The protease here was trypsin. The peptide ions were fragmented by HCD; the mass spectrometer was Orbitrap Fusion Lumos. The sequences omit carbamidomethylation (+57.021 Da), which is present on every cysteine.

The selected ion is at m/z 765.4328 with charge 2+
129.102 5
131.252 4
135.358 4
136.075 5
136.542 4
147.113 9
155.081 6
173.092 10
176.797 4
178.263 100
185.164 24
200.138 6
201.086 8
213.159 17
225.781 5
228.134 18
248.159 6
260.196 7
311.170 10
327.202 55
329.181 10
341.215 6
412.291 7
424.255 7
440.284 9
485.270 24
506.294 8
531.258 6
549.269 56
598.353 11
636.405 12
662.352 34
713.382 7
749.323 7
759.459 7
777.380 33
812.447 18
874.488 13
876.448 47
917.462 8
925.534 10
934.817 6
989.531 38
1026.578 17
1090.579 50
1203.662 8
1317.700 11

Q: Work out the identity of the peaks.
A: 129.10 y1-H2O | 147.11 y1 | 155.08 PG internal | 185.16 a2 | 200.14 LN-CO internal | 213.16 b2 | 228.13 LN internal | 248.16 y2 | 311.17 NLT-H2O internal | 327.20 b3 | 329.18 NLT internal | 341.22 LNL internal | 412.29 a4 | 440.28 b4 | 485.27 y5-CH4SO | 531.26 y5-H2O | 549.27 y5 | 598.35 y6-CH4SO | 636.41 b6-H2O | 662.35 y6 | 713.38 y7-CH4SO | 777.38 y7 | 812.45 y8-CH4SO | 876.45 y8 | 925.53 y9-CH4SO | 989.53 y9 | 1026.58 y10-CH4SO | 1090.58 y10 | 1203.66 y11 | 1317.70 y12

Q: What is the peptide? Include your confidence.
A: VLNLTLVDLPGM[+15.9949]TK - confident, 98%

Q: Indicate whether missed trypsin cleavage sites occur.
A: Missed sites: 0.

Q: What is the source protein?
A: Dynamin-1 (DNM1, A0A2I3N543, Papio anubis), residues 129 to 142.

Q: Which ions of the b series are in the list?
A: b2, b3 and b4.